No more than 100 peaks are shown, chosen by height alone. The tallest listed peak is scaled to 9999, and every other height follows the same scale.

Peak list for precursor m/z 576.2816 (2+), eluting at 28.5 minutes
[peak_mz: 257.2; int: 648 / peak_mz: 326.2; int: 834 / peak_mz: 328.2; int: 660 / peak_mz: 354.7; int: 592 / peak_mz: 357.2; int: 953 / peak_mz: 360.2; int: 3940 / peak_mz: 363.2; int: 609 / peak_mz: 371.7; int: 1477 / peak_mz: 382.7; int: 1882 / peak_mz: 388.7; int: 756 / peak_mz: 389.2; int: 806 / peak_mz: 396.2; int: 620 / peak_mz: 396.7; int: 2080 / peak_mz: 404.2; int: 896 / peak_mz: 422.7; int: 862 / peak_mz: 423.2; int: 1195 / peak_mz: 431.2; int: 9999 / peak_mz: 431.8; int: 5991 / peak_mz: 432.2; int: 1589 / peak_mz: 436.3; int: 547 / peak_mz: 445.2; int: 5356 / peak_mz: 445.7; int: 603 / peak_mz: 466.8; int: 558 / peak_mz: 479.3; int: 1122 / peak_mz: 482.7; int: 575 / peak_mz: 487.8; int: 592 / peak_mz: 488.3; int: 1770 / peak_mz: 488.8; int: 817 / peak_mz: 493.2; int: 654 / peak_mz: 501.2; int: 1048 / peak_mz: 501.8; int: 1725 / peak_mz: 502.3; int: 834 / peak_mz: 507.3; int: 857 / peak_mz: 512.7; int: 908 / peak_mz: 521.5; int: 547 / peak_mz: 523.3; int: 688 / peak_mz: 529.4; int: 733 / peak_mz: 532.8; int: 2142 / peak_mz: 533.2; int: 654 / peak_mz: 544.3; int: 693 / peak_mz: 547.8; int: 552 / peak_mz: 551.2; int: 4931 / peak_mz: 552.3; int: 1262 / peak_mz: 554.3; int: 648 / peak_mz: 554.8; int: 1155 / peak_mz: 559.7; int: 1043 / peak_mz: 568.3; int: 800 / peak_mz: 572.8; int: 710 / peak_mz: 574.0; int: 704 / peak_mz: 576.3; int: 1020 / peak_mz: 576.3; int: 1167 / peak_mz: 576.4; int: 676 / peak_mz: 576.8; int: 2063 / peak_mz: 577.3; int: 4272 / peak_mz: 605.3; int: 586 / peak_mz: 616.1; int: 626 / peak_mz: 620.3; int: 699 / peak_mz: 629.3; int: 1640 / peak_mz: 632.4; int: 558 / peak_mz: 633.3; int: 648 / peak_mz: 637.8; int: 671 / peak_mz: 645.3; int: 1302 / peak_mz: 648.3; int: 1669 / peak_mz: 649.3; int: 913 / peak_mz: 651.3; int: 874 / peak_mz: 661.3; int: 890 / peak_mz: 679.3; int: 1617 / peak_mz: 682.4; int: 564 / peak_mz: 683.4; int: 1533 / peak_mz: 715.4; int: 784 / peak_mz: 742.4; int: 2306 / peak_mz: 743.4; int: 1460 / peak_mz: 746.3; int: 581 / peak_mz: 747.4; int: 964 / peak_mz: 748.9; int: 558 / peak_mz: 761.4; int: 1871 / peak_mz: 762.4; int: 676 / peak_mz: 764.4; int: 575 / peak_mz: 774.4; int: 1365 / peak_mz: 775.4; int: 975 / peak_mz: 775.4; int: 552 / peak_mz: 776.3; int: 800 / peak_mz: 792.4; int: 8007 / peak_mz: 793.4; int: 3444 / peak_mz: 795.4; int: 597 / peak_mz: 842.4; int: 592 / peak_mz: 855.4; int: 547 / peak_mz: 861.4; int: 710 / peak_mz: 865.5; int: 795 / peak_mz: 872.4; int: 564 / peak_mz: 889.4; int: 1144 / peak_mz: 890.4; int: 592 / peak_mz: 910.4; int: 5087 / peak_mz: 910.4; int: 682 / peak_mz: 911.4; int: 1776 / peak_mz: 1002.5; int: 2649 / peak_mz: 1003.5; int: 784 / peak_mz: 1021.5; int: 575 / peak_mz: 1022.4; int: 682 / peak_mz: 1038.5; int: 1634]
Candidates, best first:
1) IQKC[+57.0215]DFPIM | 0.99
Mods: carbamidomethylation on C4 | Molecular formula: C51H82N12O14S2 | Monoisotopic mass: 1150.5515 Da | Intensity explained: 27% | Source protein: Lactoylglutathione lyase (GLO1, Q04760) | Protein positions: 58-66 | Taxon: Homo sapiens | Measured neutral mass: 1150.549 Da | Specificity: one end was not made by the enzyme
Ions assigned: {"360.2": "y3", "507.3": "y4", "910.4": "y7", "1038.5": "y8", "645.3": "b5", "792.4": "b6", "889.4": "b7", "445.2": "b7(2+)", "1002.5": "b8", "1021.5": "y8-17", "774.4": "b6-18", "872.4": "b7-17", "861.4": "a7", "793.4": "b6 isotope", "890.4": "b7 isotope", "1003.5": "b8 isotope"}

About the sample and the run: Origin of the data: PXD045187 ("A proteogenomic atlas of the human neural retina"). The sample derives from Homo sapiens. Sample conditions: material: neural retina; clinical group: healthy (no visual impairment). Protease: chymotrypsin. Recorded on timsTOF Pro 2. Fragments were measured at unit resolution, so match them within 0.5 m/z.